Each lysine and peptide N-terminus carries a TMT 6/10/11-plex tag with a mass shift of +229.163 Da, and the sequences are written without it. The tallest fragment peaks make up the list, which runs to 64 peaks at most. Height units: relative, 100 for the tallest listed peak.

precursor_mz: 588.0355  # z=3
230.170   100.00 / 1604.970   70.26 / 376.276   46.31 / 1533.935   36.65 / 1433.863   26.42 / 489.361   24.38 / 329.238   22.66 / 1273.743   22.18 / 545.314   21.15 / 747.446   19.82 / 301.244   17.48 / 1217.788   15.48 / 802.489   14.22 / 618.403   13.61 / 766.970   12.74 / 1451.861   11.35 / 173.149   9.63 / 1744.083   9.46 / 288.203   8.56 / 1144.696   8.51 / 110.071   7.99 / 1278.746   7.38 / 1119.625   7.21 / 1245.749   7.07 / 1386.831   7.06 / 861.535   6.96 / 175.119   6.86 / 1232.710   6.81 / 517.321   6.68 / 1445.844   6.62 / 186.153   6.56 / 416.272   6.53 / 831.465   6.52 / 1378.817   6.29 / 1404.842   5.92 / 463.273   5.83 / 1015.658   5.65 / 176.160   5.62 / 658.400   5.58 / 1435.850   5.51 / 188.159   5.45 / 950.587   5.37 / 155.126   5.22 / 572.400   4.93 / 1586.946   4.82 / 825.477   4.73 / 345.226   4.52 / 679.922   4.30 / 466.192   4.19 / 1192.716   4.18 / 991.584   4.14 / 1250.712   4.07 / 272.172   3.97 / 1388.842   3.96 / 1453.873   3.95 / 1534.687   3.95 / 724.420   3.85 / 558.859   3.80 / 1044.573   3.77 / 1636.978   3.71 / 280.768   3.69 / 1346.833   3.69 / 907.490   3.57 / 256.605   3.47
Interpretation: VSELKEELK (99%)
PTMs: only the fixed ones; Backbone bonds with an ion: 8 of 8; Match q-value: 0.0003; Source protein: Heterogeneous nuclear ribonucleoprotein U (HNRNPU, A0A8C0Q5X6); Order taken from the database: none
Explained peaks: 376.276 is y1; 489.361 is y2; 618.403 is y3; 747.446 is y4; 1217.788 is y6; 1346.833 is y7; 1433.863 is y8; 329.238 is b1; 416.272 is b2; 545.314 is b3; 658.400 is b4; 1015.658 is b5; 1144.696 is b6; 1273.743 is b7; 1386.831 is b8; 301.244 is a1; 517.321 is a3; 1245.749 is a7; 230.170 is whole tag

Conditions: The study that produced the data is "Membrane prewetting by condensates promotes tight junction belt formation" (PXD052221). The sample originates from Canis lupus familiaris. Experimental condition: strain: MDCK-II. Digest: trypsin. The instrument used was Orbitrap Fusion Lumos.